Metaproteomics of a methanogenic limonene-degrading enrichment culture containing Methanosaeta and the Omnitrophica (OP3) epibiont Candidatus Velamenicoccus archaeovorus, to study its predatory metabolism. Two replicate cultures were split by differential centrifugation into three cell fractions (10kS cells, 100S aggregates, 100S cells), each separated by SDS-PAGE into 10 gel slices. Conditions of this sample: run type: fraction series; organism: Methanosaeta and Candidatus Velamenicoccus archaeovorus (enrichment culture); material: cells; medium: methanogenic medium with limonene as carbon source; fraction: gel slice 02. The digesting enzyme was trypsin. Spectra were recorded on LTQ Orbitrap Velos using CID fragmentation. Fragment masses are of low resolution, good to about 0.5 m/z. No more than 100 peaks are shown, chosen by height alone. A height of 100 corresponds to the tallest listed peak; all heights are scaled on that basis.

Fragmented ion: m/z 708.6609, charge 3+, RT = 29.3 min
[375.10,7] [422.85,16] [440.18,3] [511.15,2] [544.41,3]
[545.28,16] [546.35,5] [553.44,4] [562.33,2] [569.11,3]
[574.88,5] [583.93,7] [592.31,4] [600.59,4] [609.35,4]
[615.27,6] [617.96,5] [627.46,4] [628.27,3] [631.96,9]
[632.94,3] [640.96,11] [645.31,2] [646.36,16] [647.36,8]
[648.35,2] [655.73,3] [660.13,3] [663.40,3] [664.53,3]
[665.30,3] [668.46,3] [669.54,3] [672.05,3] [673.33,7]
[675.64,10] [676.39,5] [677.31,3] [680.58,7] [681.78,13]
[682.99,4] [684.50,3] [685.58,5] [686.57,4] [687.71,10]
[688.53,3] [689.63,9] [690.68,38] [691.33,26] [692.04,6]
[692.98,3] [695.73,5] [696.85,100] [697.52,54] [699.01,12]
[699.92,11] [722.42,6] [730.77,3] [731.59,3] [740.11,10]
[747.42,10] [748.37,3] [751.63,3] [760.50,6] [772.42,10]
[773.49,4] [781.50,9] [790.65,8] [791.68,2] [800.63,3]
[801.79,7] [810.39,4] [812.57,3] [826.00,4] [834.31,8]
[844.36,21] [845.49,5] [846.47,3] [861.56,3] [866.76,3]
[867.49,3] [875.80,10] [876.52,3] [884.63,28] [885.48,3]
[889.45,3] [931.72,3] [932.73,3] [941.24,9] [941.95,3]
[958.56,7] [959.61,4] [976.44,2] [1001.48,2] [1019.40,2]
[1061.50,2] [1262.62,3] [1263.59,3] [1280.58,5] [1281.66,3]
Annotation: 375.10 -> y3 +AER; 545.28 -> y5 +GI; 646.36 -> y6 +T; 747.42 -> y7 +T; 844.36 -> y8 +P; 422.85 -> y8++; 958.56 -> y9 +N; 884.63 -> y15++; 941.24 -> y16++ +I; 1019.40 -> b8; 1280.58 -> b10 +M[Oxidation]N; 640.96 -> b10++; 689.63 -> b11++ +P; 740.11 -> b12++ +T; 631.96 -> b10-H2O++; 781.50 -> b13-H2O++; 546.35 -> y5 iso1; 647.36 -> y6 iso1; 748.37 -> y7 iso1; 845.49 -> y8 iso1; 959.61 -> y9 iso1; 1281.66 -> b10 iso1
Top candidate: ENITM[Oxidation]REEM[Oxidation]NPTTGIAER
Confidence: confident, 99%
Modified residues: oxidation on M5 and oxidation on M9; Theoretical neutral mass: 2122.9623 Da; Mass error: -0.7 ppm; Share of listed intensity explained: 28%; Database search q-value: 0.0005; Neutral mass: 2122.961 Da; Order not fixed by the main ion series: E1-N2, T4-E8, G14-I15, A16-R18